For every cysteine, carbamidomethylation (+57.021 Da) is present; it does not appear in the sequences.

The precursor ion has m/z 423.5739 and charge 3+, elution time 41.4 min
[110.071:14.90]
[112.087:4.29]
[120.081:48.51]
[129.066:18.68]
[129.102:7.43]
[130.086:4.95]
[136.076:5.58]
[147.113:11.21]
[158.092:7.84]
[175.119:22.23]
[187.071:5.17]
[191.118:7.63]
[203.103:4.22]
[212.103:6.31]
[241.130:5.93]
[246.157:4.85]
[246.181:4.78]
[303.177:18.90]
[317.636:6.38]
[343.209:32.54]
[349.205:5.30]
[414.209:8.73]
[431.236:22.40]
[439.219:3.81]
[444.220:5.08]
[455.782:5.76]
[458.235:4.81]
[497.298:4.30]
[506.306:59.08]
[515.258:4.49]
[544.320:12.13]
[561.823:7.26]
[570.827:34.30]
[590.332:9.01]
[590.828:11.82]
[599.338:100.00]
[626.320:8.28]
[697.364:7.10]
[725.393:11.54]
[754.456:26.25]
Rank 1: AGETRPLLQGAR - 99%
Mods: none
Explained intensity: 68%
Bonds covered: 10 of 11
Source protein: Methylthioribose-1-phosphate isomerase (mtnA, A0A857DII7)
Location: 186-197
Matched peaks: [(175.12, "y1"), (246.16, "y2"), (303.18, "y3"), (431.24, "y4"), (544.32, "y5"), (754.46, "y7"), (455.78, "y8++"), (506.31, "y9++"), (570.83, "y10++"), (599.34, "y11++"), (129.07, "b2"), (515.26, "b5"), (725.39, "b7"), (158.09, "y1-NH3"), (414.21, "y4-NH3"), (497.30, "y9-H2O++"), (561.82, "y10-H2O++"), (590.33, "y11-H2O++"), (590.83, "y11-NH3++"), (187.07, "internal GE"), (444.22, "internal GETR"), (112.09, "imm. R-NH3")]

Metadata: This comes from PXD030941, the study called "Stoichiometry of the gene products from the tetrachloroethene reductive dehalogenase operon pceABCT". Sample species: Dehalobacter restrictus. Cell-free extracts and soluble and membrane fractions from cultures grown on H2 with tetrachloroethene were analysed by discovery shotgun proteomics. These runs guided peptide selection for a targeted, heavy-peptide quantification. Proteins were cut into peptides with trypsin. Run on Orbitrap Exploris 480, fragmented with HCD.